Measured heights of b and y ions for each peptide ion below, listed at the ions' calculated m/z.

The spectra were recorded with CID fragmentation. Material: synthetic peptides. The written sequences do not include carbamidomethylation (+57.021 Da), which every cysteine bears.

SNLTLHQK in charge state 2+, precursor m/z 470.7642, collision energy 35
147.113 ... 4 [y1]
202.082 ... 57 [b2]
275.171 ... 24 [y2]
315.166 ... 20 [b3]
370.227 ... 25 [y6^2]
397.711 ... 7 [b7^2]
412.230 ... 30 [y3]
416.214 ... 11 [b4]
427.248 ... 16 [y7^2]
525.314 ... 34 [y4]
529.298 ... 3 [b5]
626.362 ... 100 [y5]
666.357 ... 36 [b6]
739.446 ... 58 [y6]
794.416 ... 15 [b7]

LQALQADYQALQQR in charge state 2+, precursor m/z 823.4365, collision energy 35
242.150 ... 8 [b2]
303.178 ... 20 [y2]
313.187 ... 30 [b3]
426.271 ... 17 [b4]
431.236 ... 69 [y3]
544.320 ... 49 [y4]
546.775 ... 1 [y9^2]
554.330 ... 15 [b5]
610.805 ... 5 [y10^2]
615.357 ... 59 [y5]
625.367 ... 13 [b6]
667.347 ... 4 [y11^2]
702.865 ... 12 [y12^2]
740.394 ... 20 [b7]
743.416 ... 45 [y6]
766.894 ... 6 [y13^2]
903.457 ... 24 [b8]
906.479 ... 45 [y7]
1021.506 ... 74 [y8]
1031.516 ... 26 [b9]
1092.543 ... 100 [y9]
1102.553 ... 28 [b10]
1215.637 ... 54 [b11]
1220.602 ... 73 [y10]
1333.686 ... 18 [y11]
1343.695 ... 25 [b12]
1404.723 ... 32 [y12]
1471.754 ... 12 [b13]

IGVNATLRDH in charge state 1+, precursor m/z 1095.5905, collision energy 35
669.393 ... 2 [b7]
712.374 ... 2 [y6]
825.494 ... 19 [b8]
826.417 ... 2 [y7]
925.485 ... 1 [y8]
940.521 ... 100 [b9]

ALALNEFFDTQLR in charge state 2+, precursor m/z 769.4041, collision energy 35
256.166 ... 12 [b3]
288.203 ... 12 [y2]
369.250 ... 8 [b4]
416.262 ... 17 [y3]
483.293 ... 8 [b5]
517.309 ... 33 [y4]
528.261 ... 2 [y8^2]
585.283 ... 6 [y9^2]
612.335 ... 21 [b6]
632.336 ... 62 [y5]
641.825 ... 19 [y10^2]
677.344 ... 44 [y11^2]
733.886 ... 14 [y12^2]
759.404 ... 13 [b7]
779.405 ... 66 [y6]
906.472 ... 18 [b8]
926.473 ... 100 [y7]
1021.499 ... 17 [b9]
1055.516 ... 41 [y8]
1122.547 ... 7 [b10]
1169.559 ... 63 [y9]
1250.605 ... 10 [b11]
1282.643 ... 12 [y10]
1353.680 ... 7 [y11]
1363.689 ... 9 [b12]

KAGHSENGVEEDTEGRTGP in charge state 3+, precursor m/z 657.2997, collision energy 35
241.130 ... 5 [b5^2]
274.140 ... 7 [y3]
359.180 ... 5 [y7^2]
391.183 ... 7 [b8^2]
394.220 ... 5 [b4]
430.241 ... 8 [y4]
440.717 ... 41 [b9^2]
481.252 ... 7 [b5]
487.262 ... 68 [y5]
505.239 ... 42 [b10^2]
545.736 ... 7 [y10^2]
569.760 ... 73 [b11^2]
595.270 ... 19 [y11^2]
610.294 ... 15 [b6]
616.305 ... 76 [y6]
623.781 ... 20 [y12^2]
627.273 ... 100 [b12^2]
677.797 ... 42 [b13^2]
680.802 ... 7 [y13^2]
717.353 ... 41 [y7]
724.337 ... 10 [b7]
742.318 ... 76 [b14^2]
745.324 ... 7 [y14^2]
781.359 ... 95 [b8]
788.840 ... 10 [y15^2]
832.380 ... 37 [y8]
848.880 ... 41 [b16^2]
857.369 ... 5 [y16^2]
880.427 ... 24 [b9]
885.880 ... 5 [y17^2]
899.404 ... 47 [b17^2]
921.398 ... 12 [y18^2]
927.914 ... 68 [b18^2]
961.422 ... 25 [y9]
1009.470 ... 12 [b10]
1090.465 ... 12 [y10]
1138.512 ... 7 [b11]
1246.555 ... 2 [y12]

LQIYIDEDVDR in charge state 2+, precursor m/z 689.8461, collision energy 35
242.150 ... 41 [b2]
290.146 ... 4 [y2]
355.234 ... 28 [b3]
389.214 ... 5 [y3]
431.201 ... 2 [y7^2]
504.241 ... 11 [y4]
512.733 ... 2 [y8^2]
518.297 ... 15 [b4]
569.275 ... 12 [y9^2]
631.381 ... 23 [b5]
633.284 ... 33 [y5]
746.408 ... 8 [b6]
748.311 ... 55 [y6]
861.395 ... 45 [y7]
875.451 ... 4 [b7]
990.478 ... 3 [b8]
1024.458 ... 100 [y8]
1089.546 ... 4 [b9]
1137.542 ... 98 [y9]
1204.573 ... 5 [b10]

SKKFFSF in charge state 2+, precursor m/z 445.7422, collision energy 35
166.086 ... 90 [y1]
216.134 ... 13 [b2]
246.152 ... 2 [b4^2]
253.118 ... 81 [y2]
319.687 ... 6 [b5^2]
338.179 ... 1 [y5^2]
344.229 ... 14 [b3]
363.203 ... 100 [b6^2]
400.187 ... 18 [y3]
402.226 ... 10 [y6^2]
491.298 ... 10 [b4]
547.255 ... 13 [y4]
638.366 ... 48 [b5]
675.350 ... 32 [y5]
725.398 ... 76 [b6]

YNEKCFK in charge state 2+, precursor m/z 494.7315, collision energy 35
147.113 ... 7 [y1]
278.114 ... 39 [b2]
294.181 ... 13 [y2]
348.145 ... 3 [b5^2]
356.178 ... 4 [y5^2]
407.156 ... 21 [b3]
413.200 ... 90 [y6^2]
421.679 ... 3 [b6^2]
454.212 ... 44 [y3]
535.251 ... 4 [b4]
582.307 ... 49 [y4]
695.282 ... 10 [b5]
711.349 ... 100 [y5]
825.392 ... 28 [y6]
842.350 ... 24 [b6]